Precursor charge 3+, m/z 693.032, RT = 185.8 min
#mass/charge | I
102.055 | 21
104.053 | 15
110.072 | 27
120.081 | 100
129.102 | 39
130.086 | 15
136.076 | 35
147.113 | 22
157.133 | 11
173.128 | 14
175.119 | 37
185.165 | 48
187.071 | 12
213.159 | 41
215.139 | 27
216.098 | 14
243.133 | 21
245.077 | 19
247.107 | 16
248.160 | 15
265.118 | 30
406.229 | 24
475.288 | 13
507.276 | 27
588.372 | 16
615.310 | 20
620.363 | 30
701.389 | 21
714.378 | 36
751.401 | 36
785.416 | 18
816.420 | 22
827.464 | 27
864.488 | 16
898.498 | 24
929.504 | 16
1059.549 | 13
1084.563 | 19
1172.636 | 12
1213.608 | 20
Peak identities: y1 147.11, y2 248.16, y4 406.23, y5 507.28, y6 620.36, y7 751.40, y8 864.49, b5 615.31, b6 714.38, b7 827.46, b8 898.50, b10 1084.56, b11 1213.61, y1-H2O 129.10, y1-NH3 130.09, a2 173.13, imm E 102.06, imm M 104.05
Peptide matches:
- ISREEVLAADELMLTSATK | confident, 99%
Chemical formula: C88H153N23O32S; Share of listed intensity explained: 42%; Bond coverage: 12 of 18; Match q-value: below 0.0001; From protein: Probable class IV aminotransferase (BB0169, A0A0H3LNS1); Position in protein: 260-278; Organism: Bordetella bronchiseptica; Precursor neutral mass: 2076.074 Da

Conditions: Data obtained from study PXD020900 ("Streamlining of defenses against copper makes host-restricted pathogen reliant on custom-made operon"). Source organism: Bordetella bronchiseptica. Sample details: material: cells; medium: Stainer-Scholte medium. For digestion, trypsin was used. Instrument = Q Exactive.